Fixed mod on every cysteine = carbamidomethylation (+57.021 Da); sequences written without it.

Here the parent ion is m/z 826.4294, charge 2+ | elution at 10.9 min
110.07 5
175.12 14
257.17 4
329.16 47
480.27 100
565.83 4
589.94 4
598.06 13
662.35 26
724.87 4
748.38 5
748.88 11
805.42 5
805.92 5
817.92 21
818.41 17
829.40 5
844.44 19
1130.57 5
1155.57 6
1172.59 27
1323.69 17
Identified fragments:
- y_1, 175.12
- y_4, 480.27
- y_7, 829.40
- y_12(2+), 662.35
- b_3, 329.16
- b_11, 1172.59
- b_11-NH3, 1155.57
- precursor-NH3(2+), 817.92
- immonium H, 110.07
Assignment: GRDPGALRPHDPAHR 0.90
Formula: C69H110N28O20; Calculated monoisotopic mass: 1650.8451 Da; Precursor mass error: -0.5 ppm; Intensity explained: 69%; Cleavages seen: 4 of 14; Source protein: Extracellular serine/threonine protein kinase FAM20C (FAM20C, Q8IXL6); Residues: 123-137; Precursor neutral mass: 1650.844 Da

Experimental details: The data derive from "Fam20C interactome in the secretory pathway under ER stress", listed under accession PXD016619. Source species: Homo sapiens. Experimental condition: strain: HepG2; material: cells; genotype: FLAG-tagged Fam20C overexpression; extract: anti-FLAG immunoprecipitation, in-gel digest. Digestion: trypsin. MS/MS on Q Exactive, fragmentation by HCD.